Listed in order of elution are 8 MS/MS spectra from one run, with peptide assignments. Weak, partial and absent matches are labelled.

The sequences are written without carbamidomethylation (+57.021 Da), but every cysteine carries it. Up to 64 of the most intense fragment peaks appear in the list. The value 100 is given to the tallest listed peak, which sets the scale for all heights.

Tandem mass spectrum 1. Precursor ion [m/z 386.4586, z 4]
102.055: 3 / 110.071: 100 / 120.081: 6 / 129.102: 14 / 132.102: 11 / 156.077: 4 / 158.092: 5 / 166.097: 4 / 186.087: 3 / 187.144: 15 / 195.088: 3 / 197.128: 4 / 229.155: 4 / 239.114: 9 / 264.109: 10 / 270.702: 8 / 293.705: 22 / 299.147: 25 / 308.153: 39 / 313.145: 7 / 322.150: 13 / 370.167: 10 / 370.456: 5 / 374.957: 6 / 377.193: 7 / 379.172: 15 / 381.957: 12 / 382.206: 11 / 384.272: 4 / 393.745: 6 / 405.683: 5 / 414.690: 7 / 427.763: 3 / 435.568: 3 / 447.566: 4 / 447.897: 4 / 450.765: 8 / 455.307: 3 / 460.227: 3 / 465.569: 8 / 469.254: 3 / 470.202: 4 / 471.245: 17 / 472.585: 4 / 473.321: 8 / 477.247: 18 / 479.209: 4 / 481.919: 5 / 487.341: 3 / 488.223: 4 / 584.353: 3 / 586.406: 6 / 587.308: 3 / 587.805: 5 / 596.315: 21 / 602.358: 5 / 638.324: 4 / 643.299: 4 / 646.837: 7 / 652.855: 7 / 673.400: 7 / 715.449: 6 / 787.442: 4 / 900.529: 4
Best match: HTIN[Ammonia-loss]GHNAEVRKAL, probability 70%
Measured neutral mass: 1541.805 Da
Peak assignments: imm. H = 110.07 | y(5)(2+) = 293.71 | y(11)(2+) = 596.32 | b(13)(3+) = 471.25 | b(7)(2+) = 379.17 | b(6)(2+) = 322.15 | p-H2O(4+) = 381.96 | p-NH3(4+) = 382.21 | y(1) = 132.10 | b(7)-H2O(2+) = 370.17 | b(2) = 239.11 | y(8)(2+) = 450.77 | b(8)(2+) = 414.69 | y(12)(2+) = 652.86 | b(6)-H2O(2+) = 313.15 | y(6) = 715.45 | y(7)(2+) = 393.75 | y(5) = 586.41 | y(11)-NH3(2+) = 587.81 | internal NA-CO = 158.09 | b(8)-H2O(2+) = 405.68 | b(9)-H2O(2+) = 470.20 | b(5)-H2O = 488.22 | b(12)(3+) M+1 = 447.90 | y(8) = 900.53 | b(6) = 643.30 | b(12)(3+) = 447.57 | internal VRK = 384.27 | b(9)(2+) = 479.21 | y(13)(3+) = 469.25 | y(11)-H2O(2+) = 587.31 | internal NA = 186.09 | imm. E = 102.06 | internal VRKA = 455.31 | y(12)(3+) = 435.57 | y(4) = 487.34 | internal GH = 195.09

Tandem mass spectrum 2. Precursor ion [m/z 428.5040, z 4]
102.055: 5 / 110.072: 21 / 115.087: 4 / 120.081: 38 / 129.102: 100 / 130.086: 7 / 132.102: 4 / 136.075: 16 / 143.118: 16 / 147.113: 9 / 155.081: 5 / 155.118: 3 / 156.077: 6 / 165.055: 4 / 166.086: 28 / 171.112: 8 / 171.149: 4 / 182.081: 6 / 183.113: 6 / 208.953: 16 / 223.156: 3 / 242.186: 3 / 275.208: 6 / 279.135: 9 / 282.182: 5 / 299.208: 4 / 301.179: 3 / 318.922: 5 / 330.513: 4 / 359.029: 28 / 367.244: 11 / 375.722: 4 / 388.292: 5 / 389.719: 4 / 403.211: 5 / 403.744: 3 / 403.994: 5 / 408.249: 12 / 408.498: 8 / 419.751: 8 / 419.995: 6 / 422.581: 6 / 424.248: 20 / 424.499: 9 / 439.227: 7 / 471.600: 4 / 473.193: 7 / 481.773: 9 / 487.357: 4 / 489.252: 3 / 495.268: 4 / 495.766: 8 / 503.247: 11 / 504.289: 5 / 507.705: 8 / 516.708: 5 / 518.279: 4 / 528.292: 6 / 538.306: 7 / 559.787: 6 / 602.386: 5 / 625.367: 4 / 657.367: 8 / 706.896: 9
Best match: KAVVGEKIM[Oxidation]HDVIKK, probability 98%
Elemental formula: C76H135N21O21S
Backbone bonds with an ion: 7 of 14
Measured neutral mass: 1709.987 Da
Peak assignments: y(1)-H2O = 129.10 | imm. H = 110.07 | p-NH3(4+) = 424.25 | p-NH3(4+) M+1 = 424.50 | y(12)(2+) = 706.90 | y(1) = 147.11 | y(11)(2+) = 657.37 | y(1)-NH3 = 130.09 | b(2)-NH3 = 183.11 | y(2) = 275.21 | imm. E = 102.06 | y(5) = 602.39 | b(3)-NH3 = 282.18 | y(3) = 388.29 | y(4) = 487.36 | y(11)-CH4SO(2+) = 625.37 | b(3) = 299.21 | y(12)(3+) = 471.60

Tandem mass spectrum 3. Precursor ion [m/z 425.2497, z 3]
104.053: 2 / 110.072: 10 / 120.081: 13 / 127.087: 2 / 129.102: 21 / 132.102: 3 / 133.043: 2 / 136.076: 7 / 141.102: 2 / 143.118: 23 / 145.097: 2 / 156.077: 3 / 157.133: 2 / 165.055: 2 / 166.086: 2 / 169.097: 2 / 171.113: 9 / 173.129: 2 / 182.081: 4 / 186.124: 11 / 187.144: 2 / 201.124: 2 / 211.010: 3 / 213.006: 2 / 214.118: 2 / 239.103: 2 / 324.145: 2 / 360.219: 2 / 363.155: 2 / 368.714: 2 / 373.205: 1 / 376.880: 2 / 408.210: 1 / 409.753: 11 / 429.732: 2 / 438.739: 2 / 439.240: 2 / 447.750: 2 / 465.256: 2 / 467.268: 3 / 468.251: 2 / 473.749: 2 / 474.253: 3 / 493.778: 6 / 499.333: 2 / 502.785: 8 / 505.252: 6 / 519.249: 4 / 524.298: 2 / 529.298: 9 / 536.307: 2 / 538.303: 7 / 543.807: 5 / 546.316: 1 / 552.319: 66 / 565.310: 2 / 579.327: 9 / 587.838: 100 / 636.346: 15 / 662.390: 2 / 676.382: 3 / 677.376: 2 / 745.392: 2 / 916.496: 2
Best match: VAGIDRYPRKV, probability 99%
Elemental formula: C57H96N18O15
Backbone bonds with an ion: 6 of 10
Measured neutral mass: 1272.727 Da
Peak assignments: y(10)(2+) = 587.84 | y(9)(2+) = 552.32 | a(2) = 143.12 | y(6)(2+) = 409.75 | b(2) = 171.11 | y(10)-NH3(2+) = 579.33 | imm. Y = 136.08 | y(9)-NH3(2+) = 543.81 | y(7)(2+) = 467.27 | y(4) = 499.33 | y(5) = 662.39 | y(7)-NH3 = 916.50

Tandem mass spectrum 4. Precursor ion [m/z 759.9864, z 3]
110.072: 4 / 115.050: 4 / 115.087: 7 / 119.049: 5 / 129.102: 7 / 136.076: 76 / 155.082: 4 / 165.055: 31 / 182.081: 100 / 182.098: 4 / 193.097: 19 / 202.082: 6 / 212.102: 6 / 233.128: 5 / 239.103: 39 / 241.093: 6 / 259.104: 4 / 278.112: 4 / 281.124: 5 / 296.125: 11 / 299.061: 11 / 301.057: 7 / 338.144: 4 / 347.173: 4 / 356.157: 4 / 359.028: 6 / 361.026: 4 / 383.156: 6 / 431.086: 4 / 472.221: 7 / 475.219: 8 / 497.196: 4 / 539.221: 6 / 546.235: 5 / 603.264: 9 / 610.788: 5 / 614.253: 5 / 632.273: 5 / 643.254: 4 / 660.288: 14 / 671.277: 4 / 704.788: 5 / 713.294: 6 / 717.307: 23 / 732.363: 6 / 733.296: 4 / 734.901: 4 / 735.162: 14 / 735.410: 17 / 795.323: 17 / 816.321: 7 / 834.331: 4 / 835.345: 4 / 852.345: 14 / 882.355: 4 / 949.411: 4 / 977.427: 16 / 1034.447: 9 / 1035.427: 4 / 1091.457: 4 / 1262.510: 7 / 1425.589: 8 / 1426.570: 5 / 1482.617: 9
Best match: GGSRNMGGPYGGGNYGPGGSGGSGGY at M+1, probability 99%
Elemental formula: C93H133N31O35S
Backbone bonds with an ion: 17 of 25
Measured neutral mass: 2276.937 Da (M+1 peak)
Peak assignments: y(1) = 182.08 | imm. Y = 136.08 | y(2) = 239.10 | b(8) = 717.31 | y(10) = 795.32 | b(10) = 977.43 | y(11) = 852.35 | b(7) = 660.29 | y(3) = 296.13 | b(6) = 603.26 | b(11) = 1034.45 | b(16) = 1482.62 | b(15) = 1425.59 | b(5) = 472.22 | b(14) = 1262.51 | b(15)(2+) = 713.29 | internal GGP = 212.10 | y(4) = 383.16 | b(3) = 202.08 | b(15)-NH3(2+) = 704.79 | b(12)(2+) = 546.24 | b(12) = 1091.46 | b(7)-NH3 = 643.25 | y(11)-H2O = 834.33 | b(16)-NH3(2+) = 733.30 | internal GP = 155.08 | internal PGGSG = 356.16 | internal GGSG = 259.10 | b(2) = 115.05 | y(6) = 497.20 | b(20)-NH3(2+) = 882.36 | y(3)-H2O = 278.11

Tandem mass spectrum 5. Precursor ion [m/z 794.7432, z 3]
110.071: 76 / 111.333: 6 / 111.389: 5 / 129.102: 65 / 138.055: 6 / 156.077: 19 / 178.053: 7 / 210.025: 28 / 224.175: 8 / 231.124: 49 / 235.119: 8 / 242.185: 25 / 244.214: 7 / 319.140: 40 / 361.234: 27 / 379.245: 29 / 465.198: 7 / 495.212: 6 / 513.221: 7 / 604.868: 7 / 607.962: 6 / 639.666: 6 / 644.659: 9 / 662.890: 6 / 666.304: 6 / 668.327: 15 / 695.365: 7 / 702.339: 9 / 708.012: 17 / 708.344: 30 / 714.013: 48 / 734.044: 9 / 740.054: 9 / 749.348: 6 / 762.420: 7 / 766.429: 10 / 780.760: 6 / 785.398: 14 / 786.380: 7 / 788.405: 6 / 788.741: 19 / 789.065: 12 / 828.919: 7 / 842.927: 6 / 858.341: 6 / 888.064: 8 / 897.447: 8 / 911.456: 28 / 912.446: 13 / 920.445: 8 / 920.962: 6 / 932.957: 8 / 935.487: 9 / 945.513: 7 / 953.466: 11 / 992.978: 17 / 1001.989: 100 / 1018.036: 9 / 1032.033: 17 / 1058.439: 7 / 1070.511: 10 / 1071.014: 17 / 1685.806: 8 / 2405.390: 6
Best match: LKHPNIVRLHDSISEEGHHY at M+1, probability 90%
Elemental formula: C105H161N33O31
Backbone bonds with an ion: 8 of 19
Measured neutral mass: 2381.208 Da (M+1 peak)
Peak assignments: y(17)(2+) = 1001.99 | imm. H = 110.07 | y(18)(3+) = 714.01 | y(2) = 319.14 | b(3) = 379.25 | b(3)-H2O = 361.23 | b(2) = 242.19 | p-NH3(3+) = 788.74 | b(18)(2+) = 1032.03 | y(18)(2+) M+1 = 1071.01 | y(17)-H2O(2+) = 992.98 | y(17)(3+) = 668.33 | y(16)(2+) = 953.47 | y(18)(2+) = 1070.51 | internal HP = 235.12 | b(2)-H2O = 224.18 | y(9) = 1058.44 | y(4) = 513.22 | b(10)(2+) = 604.87 | y(4)-H2O = 495.21 | p-H2O(3+) = 788.41 | y(7) = 858.34

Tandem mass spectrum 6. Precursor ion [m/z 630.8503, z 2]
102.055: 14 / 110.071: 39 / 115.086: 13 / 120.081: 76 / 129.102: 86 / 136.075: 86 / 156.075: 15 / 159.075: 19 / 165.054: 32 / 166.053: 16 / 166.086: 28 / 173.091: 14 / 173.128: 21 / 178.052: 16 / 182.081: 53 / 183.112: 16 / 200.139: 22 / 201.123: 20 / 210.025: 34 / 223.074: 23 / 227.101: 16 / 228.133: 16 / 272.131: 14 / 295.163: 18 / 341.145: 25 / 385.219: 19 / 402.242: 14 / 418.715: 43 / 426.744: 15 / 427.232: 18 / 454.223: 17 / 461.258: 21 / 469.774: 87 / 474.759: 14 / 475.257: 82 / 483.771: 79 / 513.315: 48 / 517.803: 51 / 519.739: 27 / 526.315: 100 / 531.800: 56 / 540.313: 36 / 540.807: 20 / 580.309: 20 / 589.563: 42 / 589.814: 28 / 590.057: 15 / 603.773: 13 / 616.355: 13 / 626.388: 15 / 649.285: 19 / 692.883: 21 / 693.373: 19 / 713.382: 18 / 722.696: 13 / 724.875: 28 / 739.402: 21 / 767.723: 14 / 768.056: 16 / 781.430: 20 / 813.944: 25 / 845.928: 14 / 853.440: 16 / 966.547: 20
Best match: RDLKPENILY, probability 65%; or RDLKPENLLY, probability 30%
The sequence fits with Ile and with Leu.
Measured neutral mass: 1259.686 Da
Peak assignments (top candidate): imm. Y = 136.08 | b(8)-NH3(2+) = 475.26 | b(8)(2+) = 483.77 | b(9)-NH3(2+) = 531.80 | y(1) = 182.08 | b(4) = 513.32 | b(7)-NH3(2+) = 418.72 | b(9)(2+) = 540.31 | internal PEN = 341.15 | b(6) = 739.40 | b(8) = 966.55 | b(3) = 385.22 | b(7)(2+) = 427.23 | y(2) = 295.16 | b(7) = 853.44 | imm. E = 102.06 | b(8)-H2O(2+) = 474.76 | b(2) = 272.13

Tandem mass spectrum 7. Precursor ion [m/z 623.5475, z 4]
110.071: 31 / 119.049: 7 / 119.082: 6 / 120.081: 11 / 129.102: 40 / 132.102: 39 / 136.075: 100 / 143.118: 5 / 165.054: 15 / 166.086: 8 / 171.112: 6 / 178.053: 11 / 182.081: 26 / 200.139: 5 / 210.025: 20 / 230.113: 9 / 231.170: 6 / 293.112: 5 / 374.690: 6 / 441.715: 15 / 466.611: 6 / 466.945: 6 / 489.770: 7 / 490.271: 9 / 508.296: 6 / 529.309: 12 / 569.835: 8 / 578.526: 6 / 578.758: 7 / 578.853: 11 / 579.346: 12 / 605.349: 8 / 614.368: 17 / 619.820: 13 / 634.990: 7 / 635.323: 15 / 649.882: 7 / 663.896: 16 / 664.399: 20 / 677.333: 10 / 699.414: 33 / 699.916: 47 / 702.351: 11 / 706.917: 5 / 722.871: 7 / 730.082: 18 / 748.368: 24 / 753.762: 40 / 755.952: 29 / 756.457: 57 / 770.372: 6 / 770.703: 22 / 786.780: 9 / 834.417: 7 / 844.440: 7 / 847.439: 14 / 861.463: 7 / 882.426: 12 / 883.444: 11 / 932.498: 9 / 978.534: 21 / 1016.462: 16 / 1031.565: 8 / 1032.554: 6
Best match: IRTHMQDLKDVTNN[Deamidated]VHYENY, probability 35%; or IRTHMQDLKDVTN[Deamidated]NVHYENY, probability 30%; or IRTHMQDLKDVTNNVHYEN[Deamidated]Y, probability 20%
Too few site-determining ions to place the modification firmly.
Measured neutral mass: 2490.161 Da
Peak assignments (top candidate): imm. Y = 136.08 | imm. H = 110.07 | y(1) = 182.08 | b(19)(3+) = 770.70 | b(16)(3+) = 635.32 | b(7)(2+) = 441.72 | b(10)(2+) = 619.82 | b(7) = 882.43 | b(14)(2+) = 834.42 | b(4) = 508.30

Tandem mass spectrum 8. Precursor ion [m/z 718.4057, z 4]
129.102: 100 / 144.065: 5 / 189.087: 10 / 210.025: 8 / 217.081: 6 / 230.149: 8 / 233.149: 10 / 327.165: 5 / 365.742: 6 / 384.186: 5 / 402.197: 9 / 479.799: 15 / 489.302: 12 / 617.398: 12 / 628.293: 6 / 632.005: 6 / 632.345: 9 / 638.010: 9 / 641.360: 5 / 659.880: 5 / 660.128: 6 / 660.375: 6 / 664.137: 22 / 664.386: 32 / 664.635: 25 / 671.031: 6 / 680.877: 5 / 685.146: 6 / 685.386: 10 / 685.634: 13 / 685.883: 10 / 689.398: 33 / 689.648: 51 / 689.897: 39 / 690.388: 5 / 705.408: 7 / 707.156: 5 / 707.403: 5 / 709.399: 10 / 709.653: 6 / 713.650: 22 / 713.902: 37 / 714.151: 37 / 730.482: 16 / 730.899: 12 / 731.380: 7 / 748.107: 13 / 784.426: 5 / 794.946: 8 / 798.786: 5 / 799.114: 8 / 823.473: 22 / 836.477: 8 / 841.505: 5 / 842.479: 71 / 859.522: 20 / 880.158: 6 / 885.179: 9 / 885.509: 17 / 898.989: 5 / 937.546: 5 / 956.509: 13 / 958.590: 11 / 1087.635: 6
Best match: DTKGPEIRTGLIKGSGTAEVELKKGATL at M+1, probability 90%
Elemental formula: C124H217N35O42
Backbone bonds with an ion: 14 of 27
Measured neutral mass: 2869.594 Da (M+1 peak)
Peak assignments: y(25)(3+) = 842.48 | y(27)(4+) M+1 = 689.65 | y(27)(4+) M+2 = 689.90 | p-NH3(4+) = 713.90 | p-NH3(4+) M+1 = 714.15 | y(27)(4+) = 689.40 | y(26)(4+) M+1 = 664.39 | y(26)(4+) M+2 = 664.64 | p-H2O(4+) = 713.65 | y(26)(4+) = 664.14 | y(24)(3+) = 823.47 | y(8) = 859.52 | y(26)(3+) M+1 = 885.51 | y(7) = 730.48 | y(9)(2+) = 479.80 | b(19)(2+) = 956.51 | y(22)(3+) = 748.11 | y(5) = 489.30 | y(6) = 617.40 | y(15)(2+) = 730.90 | y(9) = 958.59 | y(2) = 233.15 | a(2) = 189.09 | y(26)(3+) = 885.18 | b(4) = 402.20 | b(19)(3+) = 638.01 | internal TK = 230.15 | y(16)(2+) = 794.95 | b(13)(2+) = 705.41 | y(10) = 1087.64 | y(7)(2+) = 365.74 | b(2) = 217.08 | b(6) = 628.29 | b(20)(3+) = 671.03 | b(12)(2+) = 641.36 | b(3)-H2O = 327.17 | b(4)-H2O = 384.19 | y(8)-H2O = 841.51

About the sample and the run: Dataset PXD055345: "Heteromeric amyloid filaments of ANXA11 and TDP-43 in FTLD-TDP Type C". The origin of the sample is Homo sapiens. The sample: material: prefrontal cortex, sarkosyl-insoluble filament extract; clinical group: FTLD-TDP type C; extract: sarkosyl-insoluble, chymotrypsin digest; fraction: 4. Digestion enzyme: chymotrypsin. The fragmentation method was HCD, and the measurements were made on Q Exactive Plus.